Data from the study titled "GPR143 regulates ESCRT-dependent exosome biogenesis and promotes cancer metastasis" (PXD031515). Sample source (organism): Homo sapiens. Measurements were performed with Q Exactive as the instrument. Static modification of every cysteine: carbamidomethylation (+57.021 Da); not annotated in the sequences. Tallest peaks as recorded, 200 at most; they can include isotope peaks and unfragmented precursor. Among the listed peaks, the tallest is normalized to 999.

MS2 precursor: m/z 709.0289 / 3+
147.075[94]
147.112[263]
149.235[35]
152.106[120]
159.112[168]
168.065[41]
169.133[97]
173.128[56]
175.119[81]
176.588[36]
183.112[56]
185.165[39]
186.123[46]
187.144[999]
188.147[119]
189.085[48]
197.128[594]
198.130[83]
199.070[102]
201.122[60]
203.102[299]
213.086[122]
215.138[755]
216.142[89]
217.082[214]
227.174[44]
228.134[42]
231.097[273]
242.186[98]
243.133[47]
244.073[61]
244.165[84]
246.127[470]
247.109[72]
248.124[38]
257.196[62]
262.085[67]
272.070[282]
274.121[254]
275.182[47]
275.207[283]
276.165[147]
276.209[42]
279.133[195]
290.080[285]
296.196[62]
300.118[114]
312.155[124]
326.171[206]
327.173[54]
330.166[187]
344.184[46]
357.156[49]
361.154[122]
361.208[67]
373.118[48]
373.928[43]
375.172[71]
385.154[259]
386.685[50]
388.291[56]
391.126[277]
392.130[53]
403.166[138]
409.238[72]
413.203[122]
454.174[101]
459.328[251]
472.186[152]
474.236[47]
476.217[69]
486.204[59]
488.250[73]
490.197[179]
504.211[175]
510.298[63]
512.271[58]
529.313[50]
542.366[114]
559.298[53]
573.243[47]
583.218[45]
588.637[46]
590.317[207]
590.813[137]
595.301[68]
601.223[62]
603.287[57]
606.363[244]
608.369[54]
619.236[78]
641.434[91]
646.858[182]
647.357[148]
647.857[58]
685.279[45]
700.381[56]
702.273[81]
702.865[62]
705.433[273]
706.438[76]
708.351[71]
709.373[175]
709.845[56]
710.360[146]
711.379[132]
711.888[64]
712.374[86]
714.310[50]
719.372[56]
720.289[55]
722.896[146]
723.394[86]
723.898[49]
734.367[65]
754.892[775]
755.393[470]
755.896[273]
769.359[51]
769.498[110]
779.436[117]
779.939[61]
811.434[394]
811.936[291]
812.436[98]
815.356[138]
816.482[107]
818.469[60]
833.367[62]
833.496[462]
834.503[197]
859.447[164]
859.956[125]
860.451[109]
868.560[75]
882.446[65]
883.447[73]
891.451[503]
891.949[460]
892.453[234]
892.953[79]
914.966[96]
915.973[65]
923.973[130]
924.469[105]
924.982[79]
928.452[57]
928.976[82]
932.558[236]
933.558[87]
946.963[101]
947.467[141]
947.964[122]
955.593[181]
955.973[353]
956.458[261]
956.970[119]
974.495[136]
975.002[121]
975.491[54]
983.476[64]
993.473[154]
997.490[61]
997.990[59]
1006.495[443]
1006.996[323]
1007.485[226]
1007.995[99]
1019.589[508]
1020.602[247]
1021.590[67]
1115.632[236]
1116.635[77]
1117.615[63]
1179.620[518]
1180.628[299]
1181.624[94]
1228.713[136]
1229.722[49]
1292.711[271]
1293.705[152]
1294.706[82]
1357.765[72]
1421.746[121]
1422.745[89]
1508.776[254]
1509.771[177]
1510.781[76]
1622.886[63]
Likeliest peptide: ITECLSELCSVQVM[Oxidation]ALKK
P(correct): 0.99
Runners-up: none found
Molecular formula: C89H157N23O30S3
Calculated monoisotopic mass: 2124.0629 Da
Intensity explained: 83%
Bond coverage: 17 of 17
From protein: Transportin-3 (TNPO3, Q9Y5L0)
Residues: 577-594
Neutral mass: 2124.065 Da
Stretches of unproven order: none
Fragment assignments: 147.112: y1; 173.128: internal-LS-CO; 183.112: internal-LS-H2O; 187.144: a2; 188.147: a2 iso1; 189.085: internal-SE-CO; 197.128: b2-H2O; 198.130: b2-H2O iso1; 199.070: internal-SE-H2O; 201.122: internal-LS; 203.102: internal-TE-CO; 213.086: internal-TE-H2O; 215.138: b2; 216.142: b2 iso1; 217.082: internal-SE; 228.134: internal-VQ; 231.097: internal-TE; 242.186: internal-LK; 243.133: internal-EL; 246.127: internal-CL-CO; 247.109: internal-VM[Oxidation]; 257.196: y2-H2O; 262.085: internal-EC-CO; 272.070: internal-EC-H2O; 274.121: internal-CL; 275.207: y2; 276.209: y2 iso1; 290.080: internal-EC; 312.155: internal-LSE-H2O; 326.171: b3-H2O; 327.173: b3-H2O iso1; 330.166: internal-LSE; 344.184: b3; 361.154: internal-CLS; 373.118: internal-TEC-H2O; 375.172: internal-QVM[Oxidation]; 385.154: internal-ECL-H2O; 388.291: y3; 391.126: internal-TEC; 392.130: internal-TEC iso1; 403.166: internal-ECL; 459.328: y4; 474.236: internal-VQVM[Oxidation]; 476.217: a4; 486.204: b4-H2O; 490.197: internal-ECLS; 504.211: b4; 510.298: y9++; 542.366: y5-CH4SO; 590.317: y10++; 590.813: y10++ iso1; 606.363: y5; 641.434: y6-CH4SO; 646.858: y11++; 647.357: y11++ iso1; 647.857: y11++ iso2; 702.865: y12-NH3++; 705.433: y6; 706.438: y6 iso1; 711.379: y12++; 711.888: y12++ iso1; 722.896: y13-CH4SO++; 723.394: y13-CH4SO++ iso1; 723.898: y13-CH4SO++ iso2; 754.892: y13++; 755.393: y13++ iso1; 755.896: y13++ iso2; 769.498: y7-CH4SO; 779.436: y14-CH4SO++; 779.939: y14-CH4SO++ iso1; 811.434: y14++; 811.936: y14++ iso1; 812.436: y14++ iso2; 815.356: b7-H2O; 833.367: b7; 833.496: y7; 834.503: y7 iso1; 859.447: y15-CH4SO++; 859.956: y15-CH4SO++ iso1; 860.451: y15-CH4SO++ iso2; 868.560: y8-CH4SO; 882.446: y15-H2O++; 891.451: y15++; 891.949: y15++ iso1; 892.453: y15++ iso2; 892.953: y15++ iso3; 923.973: y16-CH4SO++; 924.469: y16-CH4SO++ iso1; 924.982: y16-CH4SO++ iso2; 932.558: y8; 933.558: y8 iso1; 946.963: y16-H2O++; 947.467: y16-H2O++ iso1; 947.964: y16-H2O++ iso2; 955.593: y9-CH4SO; 955.973: y16++; 956.458: y16++ iso1; 956.970: y16++ iso2; 974.495: y17-CH4SO++; 975.002: y17-CH4SO++ iso1; 975.491: y17-CH4SO++ iso2; 997.490: y17-H2O++; 997.990: y17-H2O++ iso1; 1006.495: y17++; 1006.996: y17++ iso1; 1007.485: y17++ iso2; 1007.995: y17++ iso3; 1019.589: y9; 1020.602: y9 iso1; 1021.590: y9 iso2; 1115.632: y10-CH4SO; 1116.635: y10-CH4SO iso1; 1179.620: y10; 1180.628: y10 iso1; 1181.624: y10 iso2; 1228.713: y11-CH4SO; 1229.722: y11-CH4SO iso1; 1292.711: y11; 1293.705: y11 iso1; 1294.706: y11 iso2; 1357.765: y12-CH4SO; 1421.746: y12; 1422.745: y12 iso1; 1508.776: y13; 1509.771: y13 iso1; 1510.781: y13 iso2